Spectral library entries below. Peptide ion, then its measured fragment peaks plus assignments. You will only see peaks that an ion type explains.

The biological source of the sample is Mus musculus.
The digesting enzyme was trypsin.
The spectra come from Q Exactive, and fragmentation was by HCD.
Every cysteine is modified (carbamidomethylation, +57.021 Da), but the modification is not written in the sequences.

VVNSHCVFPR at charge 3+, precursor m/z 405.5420
87.055 14 N immonium
110.071 79 H immonium
112.087 23 R-NH3 immonium
120.081 75 F immonium
158.092 14 y1-NH3
171.149 81 a2
175.119 100 y1
199.144 15 b2
255.146 23 y2-NH3
272.172 36 y2
408.202 44 y6++
419.241 20 y3
451.719 17 y7++
500.231 15 y8-NH3++
500.728 16 y8-NH3++ M+1
508.740 27 y8++
518.312 16 y4
558.272 32 y9++
678.341 64 y5
Confidence: 99%

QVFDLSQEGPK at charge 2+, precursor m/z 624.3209
101.071 35 a1
102.055 26 E immonium
120.081 100 F immonium
129.102 60 y1-H2O
130.086 23 y1-NH3
147.112 32 y1
200.139 64 a2
210.124 17 b2-H2O
228.134 22 b2
244.166 19 y2
301.186 34 y3
615.318 28 precursor-H2O++
615.818 31 precursor-H2O++ M+1
645.318 33 y6
758.407 28 y7
873.427 22 y8
1020.503 44 y9
Confidence: 99%

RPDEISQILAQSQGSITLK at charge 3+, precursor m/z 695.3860
147.113 15 y1
200.103 11 internal AQ
201.123 11 internal IS
213.086 13 internal PD
216.097 15 internal SQ
349.675 8 b6++
361.245 16 y3
404.701 31 b7-H2O++
413.703 12 b7++
470.245 24 b8++
472.264 11 y9-H2O++
474.331 10 y4
498.232 13 b4
526.791 18 b9++
611.314 12 b5
618.380 26 y6
680.342 11 b6-H2O
698.339 15 b6
746.440 20 y7
826.406 100 b7
833.479 44 y8
911.500 18 a8
939.492 77 b8
944.509 23 y9-NH3
961.520 24 y9
1015.533 13 y10-NH3
1032.576 39 y10
1052.573 21 b9
1123.617 11 b10
1145.657 15 y11
1146.657 18 y11 M+1
Confidence: 99%